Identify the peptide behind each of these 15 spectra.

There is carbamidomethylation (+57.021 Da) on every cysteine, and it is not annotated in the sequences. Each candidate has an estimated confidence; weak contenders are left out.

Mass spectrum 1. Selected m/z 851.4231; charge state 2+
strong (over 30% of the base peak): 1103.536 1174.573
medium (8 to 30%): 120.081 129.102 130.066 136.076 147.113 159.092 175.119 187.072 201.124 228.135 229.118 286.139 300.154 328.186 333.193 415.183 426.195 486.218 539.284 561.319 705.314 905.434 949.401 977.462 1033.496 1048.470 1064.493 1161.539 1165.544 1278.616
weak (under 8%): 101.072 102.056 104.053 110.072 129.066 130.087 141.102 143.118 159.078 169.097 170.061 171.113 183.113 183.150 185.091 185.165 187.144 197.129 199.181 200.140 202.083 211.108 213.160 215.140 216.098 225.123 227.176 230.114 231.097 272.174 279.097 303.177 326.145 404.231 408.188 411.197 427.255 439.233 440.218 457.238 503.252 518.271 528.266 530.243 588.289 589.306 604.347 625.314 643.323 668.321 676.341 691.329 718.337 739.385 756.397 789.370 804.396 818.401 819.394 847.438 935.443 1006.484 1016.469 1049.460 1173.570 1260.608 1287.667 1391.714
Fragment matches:
y1	175.119
y5	561.319
y6	676.341
y7	804.396
y8	935.443
y9	1006.484
y10	1103.536
y11	1174.573
y12	1287.667
b2	229.118
b3	286.139
b4	415.183
b5	528.266
b2-H2O	211.108
a2	201.124
internal IGE	300.154
Q immonium	101.072
E immonium	102.056
M immonium	104.053
Best candidate: DIGEIAPAMQDAAMLR (90%)
Chemical formula: C71H120N20O24S2
Intensity explained: 33%
Bonds covered: 11 of 15
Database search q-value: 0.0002
Source protein: Uncharacterized protein (30M24.175, Q586S4)
Neutral mass: 1700.832 Da

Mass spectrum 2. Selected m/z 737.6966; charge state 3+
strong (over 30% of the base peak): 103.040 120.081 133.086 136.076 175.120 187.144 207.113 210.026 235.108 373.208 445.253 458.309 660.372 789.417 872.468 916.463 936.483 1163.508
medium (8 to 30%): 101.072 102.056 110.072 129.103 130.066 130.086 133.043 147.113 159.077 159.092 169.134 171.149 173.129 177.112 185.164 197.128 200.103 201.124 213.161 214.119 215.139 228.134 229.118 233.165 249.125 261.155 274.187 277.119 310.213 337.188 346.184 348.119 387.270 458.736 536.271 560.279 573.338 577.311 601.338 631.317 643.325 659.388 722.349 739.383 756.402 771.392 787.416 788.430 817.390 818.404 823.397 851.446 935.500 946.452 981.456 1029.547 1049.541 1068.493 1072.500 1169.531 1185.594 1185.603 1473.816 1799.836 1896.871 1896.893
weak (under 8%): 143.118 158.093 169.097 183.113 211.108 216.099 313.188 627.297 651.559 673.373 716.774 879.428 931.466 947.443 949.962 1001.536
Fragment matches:
y1	175.120
y2	274.187
y3	387.270
y4	458.309
y6	659.388
y7	788.430
y8	935.500
b5	601.338
b8	946.452
b10	1163.508
y1-NH3	158.093
y7-NH3	771.392
a5	573.338
Q immonium	101.072
E immonium	102.056
F immonium	120.081
C(cam) immonium	133.043
Y immonium	136.076
Best candidate: YPVLQTEDGCIFESNAIVR (99%)
Chemical formula: C97H151N25O32S
Intensity explained: 23%
Bonds covered: 10 of 18
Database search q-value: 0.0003
Neutral mass: 2210.068 Da

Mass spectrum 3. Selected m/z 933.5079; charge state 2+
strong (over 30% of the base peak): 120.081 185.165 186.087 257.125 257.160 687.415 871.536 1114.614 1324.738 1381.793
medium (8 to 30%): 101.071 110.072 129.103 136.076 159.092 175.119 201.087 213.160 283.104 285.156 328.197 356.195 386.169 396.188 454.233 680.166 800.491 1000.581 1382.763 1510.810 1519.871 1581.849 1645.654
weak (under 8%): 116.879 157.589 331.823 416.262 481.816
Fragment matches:
y1	175.119
y3	416.262
y6	687.415
y7	800.491
y8	871.536
y9	1000.581
y10	1114.614
y12	1324.738
y13	1381.793
y14	1510.810
y15	1581.849
b3	186.087
b4	285.156
b5	356.195
a4	257.160
a5	328.197
internal AE	201.087
internal PLNE	454.233
Q immonium	101.071
Best candidate: GGAVAEGPLNEALSALQLR (99%)
Chemical formula: C80H136N24O27
Intensity explained: 64%
Bonds covered: 12 of 18
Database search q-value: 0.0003
Source protein: Coiled-coil domain-containing protein (Tb11.02.1910, Q385Y1)
Neutral mass: 1865.001 Da

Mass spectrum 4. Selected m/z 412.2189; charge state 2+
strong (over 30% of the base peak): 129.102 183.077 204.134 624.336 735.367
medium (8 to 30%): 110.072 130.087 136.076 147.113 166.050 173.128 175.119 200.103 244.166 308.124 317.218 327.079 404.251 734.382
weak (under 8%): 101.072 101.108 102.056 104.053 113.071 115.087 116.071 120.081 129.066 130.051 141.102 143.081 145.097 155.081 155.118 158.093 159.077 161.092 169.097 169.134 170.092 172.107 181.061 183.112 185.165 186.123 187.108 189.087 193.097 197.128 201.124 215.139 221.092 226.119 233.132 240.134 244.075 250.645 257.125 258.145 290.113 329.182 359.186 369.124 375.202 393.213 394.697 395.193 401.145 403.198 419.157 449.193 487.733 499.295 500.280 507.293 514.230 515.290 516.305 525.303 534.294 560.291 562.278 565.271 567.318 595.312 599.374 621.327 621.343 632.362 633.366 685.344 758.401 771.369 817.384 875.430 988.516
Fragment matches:
y1	147.113
y2	204.134
y3	317.218
y4	404.251
y5	567.318
y6	624.336
b2	200.103
b3	257.125
y1-H2O	129.102
y1-NH3	130.087
y2-H2O	186.123
y2-NH3	187.108
y7-H2O	734.382
y7-NH3	735.367
b2-NH3	183.077
a2	172.107
internal SI-CO	173.128
internal SI-H2O	183.112
internal GY-CO	193.097
internal SI	201.124
internal GY	221.092
internal SIG-H2O	240.134
internal SIG	258.145
internal GYS-H2O	290.113
internal GYS	308.124
Q immonium	101.072
K immonium	101.108
Y immonium	136.076
Best candidate: AQGYSIGK (99%)
Chemical formula: C36H58N10O12
Intensity explained: 63%
Bonds covered: 6 of 7
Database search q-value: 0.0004
Neutral mass: 822.423 Da

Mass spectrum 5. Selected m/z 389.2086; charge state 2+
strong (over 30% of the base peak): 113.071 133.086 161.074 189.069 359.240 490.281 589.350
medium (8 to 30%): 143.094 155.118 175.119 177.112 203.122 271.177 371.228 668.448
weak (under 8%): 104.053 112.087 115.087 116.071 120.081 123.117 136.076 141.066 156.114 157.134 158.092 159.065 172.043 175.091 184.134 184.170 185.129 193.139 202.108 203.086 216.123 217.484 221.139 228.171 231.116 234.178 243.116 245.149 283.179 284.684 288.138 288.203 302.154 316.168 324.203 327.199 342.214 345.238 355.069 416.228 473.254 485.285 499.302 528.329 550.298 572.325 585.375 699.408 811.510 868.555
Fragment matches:
y1	175.119
y2	288.203
y3	359.240
y4	490.281
y5	589.350
b2	189.069
b3	288.138
y1-NH3	158.092
y2-NH3	271.177
y3-NH3	342.214
y4-NH3	473.254
y5-NH3	572.325
a2	161.074
internal AL-CO	157.134
internal MA-CO	175.091
internal AL	185.129
internal MA	203.086
internal MV-CO	203.122
internal MV	231.116
internal VMA	302.154
internal MAL	316.168
M immonium	104.053
R-NH3 immonium	112.087
Best candidate: GMVMALR (99%)
Chemical formula: C32H60N10O8S2
Intensity explained: 59%
Bonds covered: 5 of 6
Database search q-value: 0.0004
Source protein: Acetyl-CoA carboxylase, putative (Tb08.10K10.720, Q57YR7)
Neutral mass: 776.403 Da

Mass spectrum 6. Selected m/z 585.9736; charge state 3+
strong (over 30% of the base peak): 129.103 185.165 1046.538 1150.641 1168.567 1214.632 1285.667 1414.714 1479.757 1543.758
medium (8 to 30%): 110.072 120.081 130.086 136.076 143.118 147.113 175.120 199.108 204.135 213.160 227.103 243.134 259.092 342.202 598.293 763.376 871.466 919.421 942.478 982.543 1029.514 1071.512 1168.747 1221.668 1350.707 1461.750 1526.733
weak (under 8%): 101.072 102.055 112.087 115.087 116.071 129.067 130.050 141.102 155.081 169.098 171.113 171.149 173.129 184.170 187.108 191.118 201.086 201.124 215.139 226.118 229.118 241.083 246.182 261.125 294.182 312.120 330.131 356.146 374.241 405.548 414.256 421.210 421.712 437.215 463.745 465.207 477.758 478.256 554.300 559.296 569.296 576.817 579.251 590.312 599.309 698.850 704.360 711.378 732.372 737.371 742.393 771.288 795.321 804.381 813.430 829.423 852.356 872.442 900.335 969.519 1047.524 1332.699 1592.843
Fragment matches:
y1	175.120
y3	478.256
y9	1046.538
y10^2	559.296
y11	1214.632
y12	1285.667
y13	1414.714
y14	1543.758
b2	213.160
b3	342.202
y3-CH4SO	414.256
y9-CH4SO	982.543
y9-NH3	1029.514
y11-CH4SO	1150.641
y11-NH3^2	599.309
y12-CH4SO	1221.668
y13-CH4SO	1350.707
y13-H2O^2	698.850
y14-CH4SO	1479.757
y14-NH3	1526.733
y14-H2O^2	763.376
y15-CH4SO	1592.843
a2	185.165
internal APG	226.118
internal EEA-H2O	312.120
internal EEA	330.131
internal PGLSVD	569.296
E immonium	102.055
R-NH3 immonium	112.087
Best candidate: VIEEAPAPGLSVDM[Oxidation]RR (99%)
Chemical formula: C74H126N22O25S
Intensity explained: 56%
Bonds covered: 8 of 15
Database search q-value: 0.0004
Source protein: 3-methylcrotonyl-CoA carboxylase, putative (Tb08.10K10.840, Q57YQ4)
Neutral mass: 1754.899 Da

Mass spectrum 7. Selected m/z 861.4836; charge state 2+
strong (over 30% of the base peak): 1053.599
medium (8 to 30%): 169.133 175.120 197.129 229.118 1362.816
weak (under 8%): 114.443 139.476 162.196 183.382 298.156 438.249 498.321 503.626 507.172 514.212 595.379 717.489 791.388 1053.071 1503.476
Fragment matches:
y1	175.120
y10	1053.599
y13	1362.816
b2	229.118
internal PV-CO	169.133
internal PV	197.129
Best candidate: EVMPVLPLQALLGGER (90%)
Chemical formula: C77H132N20O22S
Intensity explained: 64%
Bonds covered: 4 of 15
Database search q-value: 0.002
Source protein: MORN repeat-containing protein 5 (Tb07.28B13.810, Q57WE6)
Neutral mass: 1720.953 Da

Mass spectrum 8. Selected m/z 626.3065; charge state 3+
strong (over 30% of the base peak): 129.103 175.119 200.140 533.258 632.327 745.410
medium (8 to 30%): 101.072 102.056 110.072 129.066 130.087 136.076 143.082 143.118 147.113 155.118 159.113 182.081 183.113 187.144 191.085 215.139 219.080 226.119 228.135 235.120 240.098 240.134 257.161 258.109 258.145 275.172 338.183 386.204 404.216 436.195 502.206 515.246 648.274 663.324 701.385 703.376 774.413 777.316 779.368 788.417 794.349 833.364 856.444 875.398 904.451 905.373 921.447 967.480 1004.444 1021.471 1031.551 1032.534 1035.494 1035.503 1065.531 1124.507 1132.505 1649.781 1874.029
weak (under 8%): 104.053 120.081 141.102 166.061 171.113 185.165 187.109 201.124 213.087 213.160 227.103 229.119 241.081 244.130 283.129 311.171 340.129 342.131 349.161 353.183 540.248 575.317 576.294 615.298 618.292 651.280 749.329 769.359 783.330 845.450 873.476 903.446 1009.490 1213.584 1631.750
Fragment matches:
y1	147.113
y2	275.172
y3	404.216
y4	533.258
y5	632.327
y6	745.410
y7	873.476
y14	1649.781
b2	228.135
b5	576.294
b6	663.324
b8	875.398
b9	1004.444
b10	1132.505
y1-H2O	129.103
y1-NH3	130.087
y2-H2O	257.161
y2-NH3	258.145
y3-H2O	386.204
y4-H2O	515.246
y5-NH3	615.298
y7-NH3	856.444
a2	200.140
internal PDE	342.131
internal PHN	349.161
internal PHNS	436.195
internal PHNSPD	648.274
Q immonium	101.072
E immonium	102.056
H immonium	110.072
Best candidate: NLPHNSPDEQLVEEQK (99%)
Chemical formula: C79H125N23O30
Intensity explained: 48%
Bonds covered: 11 of 15
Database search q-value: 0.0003
Source protein: Tb-292 membrane associated protein (Tb03.5L5.760, Q580S2)
Neutral mass: 1875.898 Da

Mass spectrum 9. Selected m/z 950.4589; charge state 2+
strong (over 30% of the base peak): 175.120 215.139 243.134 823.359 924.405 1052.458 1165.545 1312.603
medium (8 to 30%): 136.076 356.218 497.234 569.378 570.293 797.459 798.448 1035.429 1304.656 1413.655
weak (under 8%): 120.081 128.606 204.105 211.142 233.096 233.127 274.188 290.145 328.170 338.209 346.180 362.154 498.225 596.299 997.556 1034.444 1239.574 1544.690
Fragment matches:
y1	175.120
y2	290.145
y7	823.359
y8	924.405
y9	1052.458
y10	1165.545
y11	1312.603
y12	1413.655
y13	1544.690
b2	243.134
b3	356.218
y9-H2O	1034.444
y9-NH3	1035.429
b3-H2O	338.209
b5-H2O	570.293
a2	215.139
internal MT	233.096
internal IMT-H2O	328.170
internal IMT	346.180
F immonium	120.081
Y immonium	136.076
Best candidate: EIIMTFLQTPYSGEDR (99%)
Chemical formula: C84H130N20O28S
Intensity explained: 84%
Bonds covered: 10 of 15
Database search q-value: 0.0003
Source protein: Ribose 5-phosphate isomerase, putative (Tb11.01.0700, Q384D1)
Neutral mass: 1898.903 Da

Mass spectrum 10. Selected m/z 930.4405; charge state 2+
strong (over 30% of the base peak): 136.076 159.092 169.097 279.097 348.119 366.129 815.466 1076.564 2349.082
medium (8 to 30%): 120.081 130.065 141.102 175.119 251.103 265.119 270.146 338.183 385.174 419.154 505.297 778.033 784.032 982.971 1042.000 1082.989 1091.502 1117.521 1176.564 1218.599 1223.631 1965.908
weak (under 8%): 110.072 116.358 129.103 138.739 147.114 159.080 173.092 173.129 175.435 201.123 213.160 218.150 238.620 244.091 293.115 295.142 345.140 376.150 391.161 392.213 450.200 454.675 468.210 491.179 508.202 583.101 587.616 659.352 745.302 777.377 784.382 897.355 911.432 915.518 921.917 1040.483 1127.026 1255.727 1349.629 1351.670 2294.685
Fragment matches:
y1	147.114
y2	218.150
y4	392.213
y5	505.297
y8	815.466
y10	1076.564
y11	1223.631
y14^2	784.382
b2	293.115
y1-H2O	129.103
y2-NH3	201.123
b3-H2O	376.150
b4-H2O	491.179
a2	265.119
precursor-NH3^2	921.917
internal TDQ	345.140
internal DQF	391.161
internal YTDQ	508.202
F immonium	120.081
Y immonium	136.076
Best candidate: EYTDQFFNPNVLSSAK (99%)
Chemical formula: C84H122N20O28
Intensity explained: 34%
Bonds covered: 8 of 15
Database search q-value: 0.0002
Neutral mass: 1858.866 Da

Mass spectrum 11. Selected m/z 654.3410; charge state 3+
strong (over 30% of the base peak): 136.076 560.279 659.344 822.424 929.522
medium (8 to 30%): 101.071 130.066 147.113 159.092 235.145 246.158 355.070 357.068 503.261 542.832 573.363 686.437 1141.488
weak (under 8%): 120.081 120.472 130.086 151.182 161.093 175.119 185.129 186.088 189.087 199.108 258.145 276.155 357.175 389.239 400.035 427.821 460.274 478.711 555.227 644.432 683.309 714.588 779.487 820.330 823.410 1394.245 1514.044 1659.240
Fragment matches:
y1	147.113
y2	276.155
y3	389.239
y4	460.274
y5	573.363
y6	686.437
y8	929.522
b2	189.087
b8	820.330
y1-NH3	130.086
y2-H2O	258.145
y2-NH3^2	130.066
a2	161.093
internal NEL	357.175
Best candidate: STNSSLDDLVNELLALEK (99%)
Chemical formula: C83H141N21O33
Intensity explained: 25%
Bonds covered: 9 of 17
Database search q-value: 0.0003
Source protein: Proteasome regulatory non-ATP-ase subunit 5 (Tb10.70.6360, Q38C86)
Neutral mass: 1960.001 Da

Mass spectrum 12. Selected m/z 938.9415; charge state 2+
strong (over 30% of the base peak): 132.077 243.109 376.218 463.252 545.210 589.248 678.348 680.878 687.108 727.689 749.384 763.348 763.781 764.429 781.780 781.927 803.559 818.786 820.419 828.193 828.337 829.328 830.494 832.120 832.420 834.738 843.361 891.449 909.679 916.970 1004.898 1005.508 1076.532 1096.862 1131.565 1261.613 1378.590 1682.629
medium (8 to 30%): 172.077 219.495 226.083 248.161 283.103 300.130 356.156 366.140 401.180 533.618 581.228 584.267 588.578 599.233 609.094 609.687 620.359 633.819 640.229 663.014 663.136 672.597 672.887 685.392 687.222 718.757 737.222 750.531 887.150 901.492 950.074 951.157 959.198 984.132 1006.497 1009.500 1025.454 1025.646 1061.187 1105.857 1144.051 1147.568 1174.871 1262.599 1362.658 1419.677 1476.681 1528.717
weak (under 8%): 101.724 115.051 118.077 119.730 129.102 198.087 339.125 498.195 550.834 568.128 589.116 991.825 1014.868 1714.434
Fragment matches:
y2	248.161
y4	376.218
y5	463.252
y7	678.348
y8	749.384
y9	820.419
y10	891.449
y11	1005.508
y12	1076.532
y13	1147.568
y15	1261.613
y16	1362.658
y17	1419.677
y18	1476.681
b2	243.109
b3	300.130
b4	401.180
y1-H2O	129.102
b2-NH3	226.083
b3-NH3	283.103
b6-NH3	498.195
b7-NH3	599.233
Best candidate: NQGTGGTGGAANAAASQSGATK (99%)
Chemical formula: C72H121N27O32
Intensity explained: 25%
Bonds covered: 16 of 21
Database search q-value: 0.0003
Source protein: Proteasome regulatory non-ATP-ase subunit 2 (Tb11.01.0960, Q384A6)
Neutral mass: 1875.868 Da

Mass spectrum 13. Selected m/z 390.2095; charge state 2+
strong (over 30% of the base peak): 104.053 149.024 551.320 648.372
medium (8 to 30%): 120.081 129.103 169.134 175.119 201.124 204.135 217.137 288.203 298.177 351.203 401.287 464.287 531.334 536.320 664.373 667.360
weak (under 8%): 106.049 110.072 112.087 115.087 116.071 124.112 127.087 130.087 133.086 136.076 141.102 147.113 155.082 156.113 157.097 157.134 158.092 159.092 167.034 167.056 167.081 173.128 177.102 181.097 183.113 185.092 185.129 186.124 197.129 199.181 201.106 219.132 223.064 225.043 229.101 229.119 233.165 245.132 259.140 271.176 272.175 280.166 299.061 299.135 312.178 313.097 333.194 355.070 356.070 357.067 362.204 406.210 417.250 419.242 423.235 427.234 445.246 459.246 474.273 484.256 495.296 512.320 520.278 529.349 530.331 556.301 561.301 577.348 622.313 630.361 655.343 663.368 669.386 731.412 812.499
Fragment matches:
y1	147.113
y2	204.135
y3	351.203
y4	464.287
y5	551.320
y6	648.372
b2	229.101
y1-H2O	129.103
y1-NH3	130.087
y2-H2O	186.124
y3-H2O	333.194
y6-H2O	630.361
a2	201.106
internal PSL-H2O	280.166
internal PSL	298.177
internal PSLF	445.246
M immonium	104.053
F immonium	120.081
Best candidate: MPSLFGK (99%)
Chemical formula: C36H58N8O9S
Intensity explained: 44%
Bonds covered: 6 of 6
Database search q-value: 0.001
Source protein: Sarcoplasmic reticulum glycoprotein, putative (Tb04.1H19.730, Q584E9)
Neutral mass: 778.404 Da

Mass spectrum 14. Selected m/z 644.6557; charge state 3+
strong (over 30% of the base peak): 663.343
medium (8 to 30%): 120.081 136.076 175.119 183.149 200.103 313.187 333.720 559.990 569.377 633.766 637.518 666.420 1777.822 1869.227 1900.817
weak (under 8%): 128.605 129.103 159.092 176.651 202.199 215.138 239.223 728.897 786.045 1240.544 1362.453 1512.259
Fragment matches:
y1	175.119
y5	663.343
b2	200.103
b3	313.187
Y immonium	136.076
W immonium	159.092
Best candidate: AQLLEWLDANDPLYDR (90%)
Chemical formula: C87H130N22O28
Intensity explained: 47%
Bonds covered: 4 of 15
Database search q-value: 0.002
Source protein: Nucleoporin (Tb11.02.0270, Q386P3)
Neutral mass: 1930.945 Da

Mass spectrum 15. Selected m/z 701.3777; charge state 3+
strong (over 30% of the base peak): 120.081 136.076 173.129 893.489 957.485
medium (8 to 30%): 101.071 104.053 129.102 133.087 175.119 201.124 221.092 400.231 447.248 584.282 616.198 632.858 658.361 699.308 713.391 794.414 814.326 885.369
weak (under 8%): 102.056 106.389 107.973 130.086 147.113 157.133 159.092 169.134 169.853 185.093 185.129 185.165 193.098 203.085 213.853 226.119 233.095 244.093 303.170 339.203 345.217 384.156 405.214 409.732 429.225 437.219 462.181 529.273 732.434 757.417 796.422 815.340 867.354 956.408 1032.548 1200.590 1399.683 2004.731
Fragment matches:
y1	175.119
y4	400.231
y5	529.273
y7	713.391
y9	957.485
b6	658.361
b7	757.417
b9	1032.548
y9-CH4SO	893.489
y11-NH3	1200.590
b2-H2O	226.119
Q immonium	101.071
E immonium	102.056
M immonium	104.053
F immonium	120.081
Best candidate: DKVMAIVQFLPM[Oxidation]ALEGPAR (90%)
Chemical formula: C94H156N24O26S2
Intensity explained: 46%
Bonds covered: 8 of 18
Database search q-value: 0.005
Neutral mass: 2101.111 Da

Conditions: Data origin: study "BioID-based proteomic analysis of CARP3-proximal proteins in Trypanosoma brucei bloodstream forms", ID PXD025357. The sample analysed here came from Trypanosoma brucei. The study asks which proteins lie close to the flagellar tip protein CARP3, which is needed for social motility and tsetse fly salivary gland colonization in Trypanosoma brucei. The proteins underwent trypsin digestion. Source instrument: Q Exactive. These are deconvoluted peaks, so an ion of higher charge, the precursor included, can appear at its 1+ m/z.